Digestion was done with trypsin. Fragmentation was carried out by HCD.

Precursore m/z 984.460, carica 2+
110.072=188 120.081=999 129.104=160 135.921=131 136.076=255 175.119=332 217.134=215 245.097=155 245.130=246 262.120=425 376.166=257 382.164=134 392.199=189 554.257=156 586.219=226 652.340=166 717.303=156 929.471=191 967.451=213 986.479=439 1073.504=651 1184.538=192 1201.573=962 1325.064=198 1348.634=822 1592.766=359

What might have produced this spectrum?
FNNPFFQSGYNYSNLR
Est. probability: 98%

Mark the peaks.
{"F immonium": 120.081, "Y immonium": 136.076, "y1+": 175.119, "internal-PF-CO": 217.134, "internal-PF": 245.130, "b2+": 262.120, "b3+": 376.166, "internal-PFF": 392.199, "y5+": 652.340, "y8+": 986.479, "y9+": 1073.504, "b10-H2O+": 1184.538, "y10+": 1201.573, "y11+": 1348.634, "y13+": 1592.766}

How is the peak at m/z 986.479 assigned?
The ion observed at m/z 986.479 is y8+. It represents the last 8 residues (GYNYSNLR), charge 1+.

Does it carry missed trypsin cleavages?
No.

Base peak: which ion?
The peak at m/z 120.081 is F immonium: the immonium ion of phenylalanine.

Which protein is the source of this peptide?
Mitochondrial magnesium exporter 1 (MME1, Q03829), residues 182 to 197.